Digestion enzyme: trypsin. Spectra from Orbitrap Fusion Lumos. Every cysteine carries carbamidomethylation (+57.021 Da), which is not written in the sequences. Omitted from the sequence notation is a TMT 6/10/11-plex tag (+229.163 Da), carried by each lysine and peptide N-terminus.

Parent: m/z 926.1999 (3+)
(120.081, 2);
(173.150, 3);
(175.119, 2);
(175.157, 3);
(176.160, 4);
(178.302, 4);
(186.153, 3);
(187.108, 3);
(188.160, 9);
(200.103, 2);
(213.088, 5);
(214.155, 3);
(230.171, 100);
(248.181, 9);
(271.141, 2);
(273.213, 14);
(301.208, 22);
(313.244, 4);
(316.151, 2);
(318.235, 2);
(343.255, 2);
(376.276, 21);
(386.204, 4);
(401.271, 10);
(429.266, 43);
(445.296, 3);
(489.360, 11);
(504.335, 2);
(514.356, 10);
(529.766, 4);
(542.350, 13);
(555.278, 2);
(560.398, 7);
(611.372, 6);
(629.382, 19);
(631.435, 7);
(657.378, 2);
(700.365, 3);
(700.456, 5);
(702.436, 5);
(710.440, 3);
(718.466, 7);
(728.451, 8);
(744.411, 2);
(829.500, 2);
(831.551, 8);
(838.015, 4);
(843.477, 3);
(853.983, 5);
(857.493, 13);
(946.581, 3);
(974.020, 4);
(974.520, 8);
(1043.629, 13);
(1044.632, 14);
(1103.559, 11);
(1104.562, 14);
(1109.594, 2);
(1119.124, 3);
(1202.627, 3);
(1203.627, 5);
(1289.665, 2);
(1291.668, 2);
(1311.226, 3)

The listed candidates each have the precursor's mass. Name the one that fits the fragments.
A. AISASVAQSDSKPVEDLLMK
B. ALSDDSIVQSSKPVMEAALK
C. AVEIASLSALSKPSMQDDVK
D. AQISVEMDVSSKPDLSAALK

D
Count the b and y ions that match: 3 for A, 5 for B, 2 for C and 17 for D.

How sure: 99%
Peak labels:
y1	376.276
y2	489.360
y3	560.398
y4	631.435
y5	718.466
y6	831.551
y7	946.581
y8	1043.629
b1	301.208
b2	429.266
b3	542.350
b4	629.382
b5	728.451
b6	857.493
b8	1103.559
b9	1202.627
b10	1289.665
y5-H2O	700.456
b4-H2O	611.372
b5-H2O	710.440
a1	273.213
a2	401.271
a3	514.356
a6	829.500
internal SV	187.108
internal PD	213.088
internal SVE	316.151
internal SK	445.296
internal PDLSAA	555.278
internal SKPD	657.378
intact tag	230.171
y8 13C	1044.632
b8 13C	1104.562